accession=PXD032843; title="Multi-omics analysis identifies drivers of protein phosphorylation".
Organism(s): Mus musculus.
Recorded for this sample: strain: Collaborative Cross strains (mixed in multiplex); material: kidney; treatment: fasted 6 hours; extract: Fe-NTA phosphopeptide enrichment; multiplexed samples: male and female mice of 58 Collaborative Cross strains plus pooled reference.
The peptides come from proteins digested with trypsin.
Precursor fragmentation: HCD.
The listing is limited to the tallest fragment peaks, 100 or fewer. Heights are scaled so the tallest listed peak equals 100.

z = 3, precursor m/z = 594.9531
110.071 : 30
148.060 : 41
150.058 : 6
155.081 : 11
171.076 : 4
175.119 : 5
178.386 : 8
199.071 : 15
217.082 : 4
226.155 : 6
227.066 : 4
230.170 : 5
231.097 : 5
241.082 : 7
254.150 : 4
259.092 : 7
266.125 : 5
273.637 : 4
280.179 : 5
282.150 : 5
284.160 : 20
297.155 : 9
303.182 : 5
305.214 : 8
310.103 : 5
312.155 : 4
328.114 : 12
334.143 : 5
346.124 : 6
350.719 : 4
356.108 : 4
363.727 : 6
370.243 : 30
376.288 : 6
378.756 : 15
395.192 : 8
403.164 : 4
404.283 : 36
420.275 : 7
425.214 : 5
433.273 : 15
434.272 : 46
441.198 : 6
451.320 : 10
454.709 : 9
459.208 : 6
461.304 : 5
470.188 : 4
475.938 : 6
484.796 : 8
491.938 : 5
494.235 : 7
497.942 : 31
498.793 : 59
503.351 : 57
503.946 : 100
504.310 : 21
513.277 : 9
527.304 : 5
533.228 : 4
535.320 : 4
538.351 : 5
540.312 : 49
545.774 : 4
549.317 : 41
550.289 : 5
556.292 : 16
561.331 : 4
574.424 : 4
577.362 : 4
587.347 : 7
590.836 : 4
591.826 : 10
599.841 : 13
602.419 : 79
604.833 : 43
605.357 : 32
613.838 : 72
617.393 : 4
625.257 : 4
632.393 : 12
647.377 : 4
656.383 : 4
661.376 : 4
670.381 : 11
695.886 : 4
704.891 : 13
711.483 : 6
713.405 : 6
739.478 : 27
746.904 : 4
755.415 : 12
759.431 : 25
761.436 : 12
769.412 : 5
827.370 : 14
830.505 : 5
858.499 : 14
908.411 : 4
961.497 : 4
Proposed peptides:
1. [TMTpro]-VVVHQETEIS[Phospho]EE	0.55
2. [TMTpro]-VVVHQET[Phospho]EISEE	0.40
The fragments leave the site open.
Precursor neutral mass: 1781.837 Da
Fragment matches (top candidate): 110.07 immonium H, 148.06 y1, 231.10 int ET, 259.09 y2-H2O, 266.13 int HQ, 305.21 intact tag, 346.12 y3-H3PO4, 370.24 b4^2+, 376.29 a1, 404.28 b1, 434.27 b5^2+, 459.21 y4-H3PO4, 494.24 int VHQE, 498.79 b6^2+, 503.35 b2, 540.31 b7-H2O^2+, 549.32 b7^2+, 574.42 a3, 602.42 b3, 604.83 b8-H2O^2+, 613.84 b8^2+, 661.38 b9-H2O^2+, 670.38 b9^2+, 704.89 b10-H3PO4^2+, 711.48 a4, 739.48 b4, 769.41 b11-H3PO4^2+